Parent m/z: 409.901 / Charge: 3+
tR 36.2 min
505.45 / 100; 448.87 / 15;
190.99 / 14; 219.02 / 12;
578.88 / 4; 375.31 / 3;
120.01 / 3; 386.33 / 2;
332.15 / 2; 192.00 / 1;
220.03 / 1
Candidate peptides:
- AFIFPSYVRK (prob. 90%)
Modifications: none
Molecular formula: C61H90N14O13
Monoisotopic mass: 1226.6812 Da
Share of listed intensity explained: 97%
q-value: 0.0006
Measured neutral mass: 1226.681 Da
Stretches of unproven order: P5-K10
Labelled peaks:
505.45 / 100 = y8 2+; 448.87 / 15 = y7 2+;
190.99 / 14 = a2; 219.02 / 12 = b2;
578.88 / 4 = y9 2+; 375.31 / 3 = y6 2+;
120.01 / 3 = imm F; 386.33 / 2 = ?;
332.15 / 2 = b3; 192.00 / 1 = ?;
220.03 / 1 = ?

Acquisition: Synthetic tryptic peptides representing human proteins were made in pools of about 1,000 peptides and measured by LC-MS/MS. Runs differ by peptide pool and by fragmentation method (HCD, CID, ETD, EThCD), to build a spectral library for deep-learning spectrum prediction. Experimental condition: run type: standard; material: synthetic tryptic peptide pool. Fragmentation by CID; spectra measured on Orbitrap Fusion ETD. Fragment m/z values are accurate only to about 0.5. Origin: chemical peptide synthesis.